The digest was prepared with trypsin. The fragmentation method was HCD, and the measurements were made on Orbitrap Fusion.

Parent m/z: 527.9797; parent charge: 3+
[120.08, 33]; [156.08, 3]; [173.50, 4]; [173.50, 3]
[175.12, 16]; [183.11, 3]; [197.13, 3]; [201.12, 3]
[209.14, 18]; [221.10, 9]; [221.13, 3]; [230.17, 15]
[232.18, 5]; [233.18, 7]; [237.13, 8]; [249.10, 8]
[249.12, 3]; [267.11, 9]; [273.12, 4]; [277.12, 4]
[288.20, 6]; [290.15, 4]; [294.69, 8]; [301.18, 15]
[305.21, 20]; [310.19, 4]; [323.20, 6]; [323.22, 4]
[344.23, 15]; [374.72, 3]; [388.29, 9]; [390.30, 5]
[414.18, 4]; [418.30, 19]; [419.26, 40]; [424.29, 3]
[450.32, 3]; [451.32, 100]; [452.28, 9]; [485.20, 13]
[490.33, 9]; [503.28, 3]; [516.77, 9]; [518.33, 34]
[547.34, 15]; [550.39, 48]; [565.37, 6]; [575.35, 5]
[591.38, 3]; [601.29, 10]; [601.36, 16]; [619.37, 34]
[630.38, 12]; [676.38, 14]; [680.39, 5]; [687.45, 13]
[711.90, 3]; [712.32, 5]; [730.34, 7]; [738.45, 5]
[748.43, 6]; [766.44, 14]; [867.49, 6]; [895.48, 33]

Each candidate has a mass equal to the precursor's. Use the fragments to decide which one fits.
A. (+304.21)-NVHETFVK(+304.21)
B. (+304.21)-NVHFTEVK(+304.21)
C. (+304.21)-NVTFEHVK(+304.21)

Answer C: (+304.21)-NVTFEHVK(+304.21).

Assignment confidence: 99%
Explained peaks: [(451.32, "y1"), (550.39, "y2"), (687.45, "y3"), (344.23, "y3++"), (419.26, "b1"), (518.33, "b2"), (619.37, "b3"), (766.44, "b4"), (895.48, "b5"), (516.77, "b6++"), (601.36, "b3-H2O"), (748.43, "b4-H2O"), (490.33, "a2"), (591.38, "a3"), (738.45, "a4"), (867.49, "a5"), (183.11, "int. VT-H2O"), (201.12, "int. VT"), (209.14, "int. HV-CO"), (221.13, "int. TF-CO"), (237.13, "int. HV"), (249.10, "int. EH-H2O"), (249.12, "int. TF"), (267.11, "int. EH"), (277.12, "int. FE"), (414.18, "int. FEH"), (120.08, "F immonium"), (305.21, "intact tag")]